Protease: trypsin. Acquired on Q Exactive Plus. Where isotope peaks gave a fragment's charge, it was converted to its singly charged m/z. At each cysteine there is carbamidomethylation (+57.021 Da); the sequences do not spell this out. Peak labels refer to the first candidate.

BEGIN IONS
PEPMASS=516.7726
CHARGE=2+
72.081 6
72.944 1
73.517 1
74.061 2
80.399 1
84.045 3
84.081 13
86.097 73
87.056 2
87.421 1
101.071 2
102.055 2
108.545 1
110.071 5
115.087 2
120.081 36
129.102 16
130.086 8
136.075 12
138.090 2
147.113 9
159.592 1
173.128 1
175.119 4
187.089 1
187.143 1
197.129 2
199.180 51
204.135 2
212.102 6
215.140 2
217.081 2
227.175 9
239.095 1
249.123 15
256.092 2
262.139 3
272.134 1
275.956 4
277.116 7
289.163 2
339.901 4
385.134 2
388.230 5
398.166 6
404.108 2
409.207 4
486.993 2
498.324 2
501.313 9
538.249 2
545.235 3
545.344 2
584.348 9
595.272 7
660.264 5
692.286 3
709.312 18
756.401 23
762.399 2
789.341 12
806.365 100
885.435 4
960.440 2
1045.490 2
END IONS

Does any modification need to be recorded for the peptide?
No, none.

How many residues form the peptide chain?
Peptide length = 9 residues.

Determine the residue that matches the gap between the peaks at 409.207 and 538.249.
Gap of 129.042 observed, consistent with residue mass 129.043 for glutamate (E).

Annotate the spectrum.
y1 +K 147.11
y2 +D 262.14
y3 +F 409.21
y4 +E 538.25
y5 +G 595.27
y6 +N 709.31
y7 +P 806.37
b2 +LL 227.18
y1-H2O 129.10
y1-NH3 130.09
y6-NH3 692.29
y7-NH3 789.34
a2 199.18
internal-PN 212.10
internal-EF-CO 249.12
internal-EF 277.12
internal-PNGE 398.17
internal-PNGEF 545.24
internal-PNGEFD 660.26
imm(E-H2O) 84.05
imm(K-NH3) 84.08
imm(L/I) 86.10
imm(N) 87.06
imm(E) 102.06
imm(F) 120.08

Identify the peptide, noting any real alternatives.
LLPNGEFDK
Reliability: near certain